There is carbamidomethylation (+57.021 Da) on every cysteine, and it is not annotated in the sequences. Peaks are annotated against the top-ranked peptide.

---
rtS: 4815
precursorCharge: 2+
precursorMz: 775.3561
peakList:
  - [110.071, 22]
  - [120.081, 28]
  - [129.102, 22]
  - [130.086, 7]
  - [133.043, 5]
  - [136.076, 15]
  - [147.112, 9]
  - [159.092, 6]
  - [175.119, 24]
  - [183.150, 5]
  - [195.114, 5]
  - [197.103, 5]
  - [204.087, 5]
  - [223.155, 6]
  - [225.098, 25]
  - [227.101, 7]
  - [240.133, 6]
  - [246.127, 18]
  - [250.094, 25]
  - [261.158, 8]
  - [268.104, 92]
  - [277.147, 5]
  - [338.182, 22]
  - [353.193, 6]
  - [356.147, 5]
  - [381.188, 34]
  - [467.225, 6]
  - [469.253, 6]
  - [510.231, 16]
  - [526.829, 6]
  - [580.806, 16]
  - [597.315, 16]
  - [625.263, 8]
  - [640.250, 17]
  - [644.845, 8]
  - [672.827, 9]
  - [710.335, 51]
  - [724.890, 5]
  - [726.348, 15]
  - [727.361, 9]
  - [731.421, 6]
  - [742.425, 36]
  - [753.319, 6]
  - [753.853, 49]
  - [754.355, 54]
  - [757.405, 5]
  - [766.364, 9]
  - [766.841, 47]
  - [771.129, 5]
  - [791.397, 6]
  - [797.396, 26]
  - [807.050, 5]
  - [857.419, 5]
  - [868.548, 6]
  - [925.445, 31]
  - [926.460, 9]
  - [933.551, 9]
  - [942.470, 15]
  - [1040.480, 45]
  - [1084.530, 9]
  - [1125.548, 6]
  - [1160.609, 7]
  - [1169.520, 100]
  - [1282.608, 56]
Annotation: 175.119 [y1 +R], 469.253 [y3 +FF], 597.315 [y4 +Q], 726.348 [y5 +E], 797.396 [y6 +A], 925.445 [y7 +Q], 1040.480 [y8 +D], 1169.520 [y9 +E], 1282.608 [y10 +I], 710.335 [y11^2 +H], 268.104 [b2 +(carb)-SH], 381.188 [b3 +I], 510.231 [b4 +E], 625.263 [b5 +D], 753.319 [b6 +Q], 250.094 [b2-H2O], 353.193 [a3], 766.841 [prec-NH3^2], 110.071 [Imm-H], 120.081 [Imm-F]
Best match: (carb)-SHIEDQAEQFFR (99%)
Molecular formula: C67H96N20O23 | Error: +1.2 ppm | Share of listed intensity explained: 57% | Source protein: GPI-anchor transamidase (PIGK, Q92643) | Residues whose order the peaks leave open: none

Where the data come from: Species of origin: Homo sapiens. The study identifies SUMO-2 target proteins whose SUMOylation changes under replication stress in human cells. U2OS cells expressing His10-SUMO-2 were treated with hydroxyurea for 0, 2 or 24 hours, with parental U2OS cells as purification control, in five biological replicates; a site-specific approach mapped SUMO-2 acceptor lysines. The sample: strain: U2OS; treatment: hydroxyurea; time: 24 h; extract: His10-SUMO-2 conjugate purification (denaturing). Fragment ions were generated by HCD.